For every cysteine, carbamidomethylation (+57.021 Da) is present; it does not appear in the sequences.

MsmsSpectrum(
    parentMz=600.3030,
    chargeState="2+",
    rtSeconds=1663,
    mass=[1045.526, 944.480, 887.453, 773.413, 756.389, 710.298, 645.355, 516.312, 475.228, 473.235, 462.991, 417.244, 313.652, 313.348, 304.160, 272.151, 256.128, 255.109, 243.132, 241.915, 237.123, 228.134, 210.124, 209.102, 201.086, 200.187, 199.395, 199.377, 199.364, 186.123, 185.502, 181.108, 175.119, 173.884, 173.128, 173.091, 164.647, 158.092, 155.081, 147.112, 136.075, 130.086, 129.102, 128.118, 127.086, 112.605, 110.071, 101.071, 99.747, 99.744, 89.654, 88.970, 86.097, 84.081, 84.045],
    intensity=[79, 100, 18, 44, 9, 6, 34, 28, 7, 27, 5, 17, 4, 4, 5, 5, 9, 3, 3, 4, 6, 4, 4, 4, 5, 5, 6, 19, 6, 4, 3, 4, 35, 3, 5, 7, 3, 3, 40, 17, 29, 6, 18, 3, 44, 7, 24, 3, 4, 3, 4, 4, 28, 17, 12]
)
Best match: GPTGNQEVLER
Reliability: 99%
PTMs: none; Molecular formula: C49H82N16O19; Monoisotopic mass: 1198.5942 Da; Error: -2.3 ppm; Matched intensity: 65%; Bond coverage: 9 of 10; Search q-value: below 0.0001; Protein match: C2H2-type domain-containing protein (A0A3Q0KD05); Protein positions: 166-176; Protein's organism: Schistosoma mansoni; Observed mass: 1198.591 Da
What each peak is: {"84.045": "E-H2O immonium", "86.097": "L/I immonium", "101.071": "Q immonium", "127.086": "a2", "155.081": "b2", "158.092": "y1-NH3", "175.119": "y1", "228.134": "a3", "243.132": "internal-LE", "256.128": "b3", "304.160": "y2", "417.244": "y3", "516.312": "y4", "645.355": "y5", "756.389": "y6-NH3", "773.413": "y6", "887.453": "y7", "944.480": "y8", "1045.526": "y9"}

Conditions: organism=Schistosoma mansoni. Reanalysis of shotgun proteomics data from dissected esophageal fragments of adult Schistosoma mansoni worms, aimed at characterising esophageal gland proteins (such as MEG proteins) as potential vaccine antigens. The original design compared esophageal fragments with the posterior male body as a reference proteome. Dissected worm fragments were sonicated, denatured with RapiGest, reduced, alkylated and trypsin-digested; 700 ng of peptides per run were separated over a 90 min gradient on a Q Exactive HF in positive mode with Top16 DDA. The sample: material: esophageal fragment of adult worm; time: adult, 45 days after mouse infection. Proteolysis: trypsin. What were the spectra measured on? Q Exactive HF.